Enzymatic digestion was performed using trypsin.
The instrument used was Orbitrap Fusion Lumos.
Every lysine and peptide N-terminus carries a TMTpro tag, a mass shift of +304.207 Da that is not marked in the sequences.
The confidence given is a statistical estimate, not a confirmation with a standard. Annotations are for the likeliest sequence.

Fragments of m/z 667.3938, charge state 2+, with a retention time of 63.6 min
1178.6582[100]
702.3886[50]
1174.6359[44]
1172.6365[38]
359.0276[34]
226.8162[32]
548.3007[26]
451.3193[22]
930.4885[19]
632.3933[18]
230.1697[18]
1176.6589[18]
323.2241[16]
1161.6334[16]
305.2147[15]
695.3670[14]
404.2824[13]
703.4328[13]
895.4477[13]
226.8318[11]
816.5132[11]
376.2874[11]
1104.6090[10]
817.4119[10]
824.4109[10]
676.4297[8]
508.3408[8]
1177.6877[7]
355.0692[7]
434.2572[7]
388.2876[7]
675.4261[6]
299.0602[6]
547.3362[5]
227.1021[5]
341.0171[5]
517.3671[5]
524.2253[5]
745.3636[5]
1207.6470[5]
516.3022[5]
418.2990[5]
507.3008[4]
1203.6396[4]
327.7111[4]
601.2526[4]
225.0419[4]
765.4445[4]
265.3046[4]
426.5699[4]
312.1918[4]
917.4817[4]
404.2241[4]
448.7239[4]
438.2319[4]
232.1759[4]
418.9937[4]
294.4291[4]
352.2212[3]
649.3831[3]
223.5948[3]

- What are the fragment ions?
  {"y_4": 404.2241, "y_7": 702.3886, "y_8": 817.4119, "b_1": 404.2824, "b_2": 517.3671, "b_3": 632.3933, "b_4": 703.4328, "b_5": 816.5132, "a_1": 376.2874, "whole tag": 305.2147}

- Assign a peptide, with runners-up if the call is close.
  {"VLDAINTAGR": 0.99}

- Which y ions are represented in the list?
  y4, y7 and y8.

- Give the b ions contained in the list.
  b1, b2, b3, b4 and b5.

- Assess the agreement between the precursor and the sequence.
  The calculated value is m/z 667.3916, and the resulting error is +3.3 ppm.

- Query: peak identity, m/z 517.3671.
  The peak at m/z 517.3671 comes from b_2, that is, the first 2 residues (VL), charge 1+.